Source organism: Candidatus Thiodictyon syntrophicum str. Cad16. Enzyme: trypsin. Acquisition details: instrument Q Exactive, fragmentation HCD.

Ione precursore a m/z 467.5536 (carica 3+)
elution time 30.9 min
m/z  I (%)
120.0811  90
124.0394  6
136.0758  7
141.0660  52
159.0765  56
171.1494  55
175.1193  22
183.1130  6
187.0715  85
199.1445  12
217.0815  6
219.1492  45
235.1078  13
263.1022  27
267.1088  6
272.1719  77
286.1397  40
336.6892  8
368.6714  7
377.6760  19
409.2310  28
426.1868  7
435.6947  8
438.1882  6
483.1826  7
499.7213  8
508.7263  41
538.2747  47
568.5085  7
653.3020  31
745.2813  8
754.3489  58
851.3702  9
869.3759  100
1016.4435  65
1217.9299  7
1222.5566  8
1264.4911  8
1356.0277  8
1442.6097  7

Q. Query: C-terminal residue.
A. Arginine (R)

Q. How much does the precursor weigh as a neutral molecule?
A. 1399.639 Da, from (m/z − 1.00728) × 3.

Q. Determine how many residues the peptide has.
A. It contains 12 residues.

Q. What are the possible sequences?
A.
1. GEVVFDTDEHPR, secure

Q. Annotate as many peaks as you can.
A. 869.3759 [y_7]; 120.0811 [immonium F]; 187.0715 [b_2]; 272.1719 [y_2]; 1016.4435 [y_8]; 754.3489 [y_6]; 159.0765 [a_2]; 171.1494 [int(VV-CO)]; 538.2747 [y_4]; 508.7263 [y_8++]; 286.1397 [b_3]; 653.3020 [y_5]; 409.2310 [y_3]; 263.1022 [int(FD)]; 175.1193 [y_1]; 377.6760 [y_6++]; 235.1078 [int(FD-CO)]; 199.1445 [int(VV)]; 851.3702 [y_7-H2O]; 499.7213 [y_8-H2O++]; 426.1868 [y_7-H2O++]; 483.1826 [int(TDEH)]; 368.6714 [y_6-H2O++]; 217.0815 [int(DT)]; 267.1088 [int(EH)]

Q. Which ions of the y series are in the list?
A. y1, y2, y3, y4, y5, y6, y7 and y8.

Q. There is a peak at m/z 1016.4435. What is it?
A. The ion observed at m/z 1016.4435 is y_8. It represents the last 8 residues (FDTDEHPR), charge 1+.

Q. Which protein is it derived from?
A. Acetyl-CoA acetyltransferase (THSYN_06770, A0A2K8U520), residues 210 to 221.

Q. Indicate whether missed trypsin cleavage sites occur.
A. Missed sites: 0.